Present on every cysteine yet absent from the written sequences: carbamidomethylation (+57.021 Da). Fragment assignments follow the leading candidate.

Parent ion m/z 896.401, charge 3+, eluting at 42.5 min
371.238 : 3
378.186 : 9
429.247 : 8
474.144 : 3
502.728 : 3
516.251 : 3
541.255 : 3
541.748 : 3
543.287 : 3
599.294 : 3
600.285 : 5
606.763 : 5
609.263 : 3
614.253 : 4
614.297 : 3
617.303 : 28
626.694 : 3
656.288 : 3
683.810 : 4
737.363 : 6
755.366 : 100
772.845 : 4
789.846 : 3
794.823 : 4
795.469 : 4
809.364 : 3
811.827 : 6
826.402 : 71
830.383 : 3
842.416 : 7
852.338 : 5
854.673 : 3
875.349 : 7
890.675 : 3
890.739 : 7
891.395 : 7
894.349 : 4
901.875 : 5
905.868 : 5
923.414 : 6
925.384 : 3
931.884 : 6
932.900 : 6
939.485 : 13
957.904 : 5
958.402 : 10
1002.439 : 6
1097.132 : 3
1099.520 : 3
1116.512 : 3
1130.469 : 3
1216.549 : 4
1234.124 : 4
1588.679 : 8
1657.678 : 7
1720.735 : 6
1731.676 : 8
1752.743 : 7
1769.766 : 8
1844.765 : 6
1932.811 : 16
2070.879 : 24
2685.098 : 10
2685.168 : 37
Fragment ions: y4 429.247, y5 543.287, y7 755.366, y7²⁺ 378.186, y8 826.402, y9 939.485, y10 1099.520, y18 2070.879, b4 516.251, b5 617.303, b7 842.416, b8 1002.439, b13 1588.679, b16 1932.811, y7-H2O 737.363, y8-NH3 809.364, y10-H2O²⁺ 541.255, y10-NH3²⁺ 541.748, y12-NH3²⁺ 656.288, b5-H2O 599.294, b5-NH3 600.285, b14-NH3 1731.676, b15-NH3 1844.765, b16-H2O²⁺ 957.904, b16-NH3²⁺ 958.402, internal DEND 474.144, internal PDNPNA 609.263
Potential peptides:
  KWSNTPQCIDENDCIAPDNPNAK (prob. 0.90)
Molecular formula: C111H171N33O41S2 | Theoretical neutral mass: 2686.1752 Da | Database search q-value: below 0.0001 | Neutral mass: 2686.181 Da | Order not fixed by the main ion series: K1-N4, P6-Q7, I9-D13, P17-D18, P20-K23

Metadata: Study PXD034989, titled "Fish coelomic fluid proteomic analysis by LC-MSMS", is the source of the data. Peptides were generated by digestion with trypsin. Source instrument: timsTOF Pro.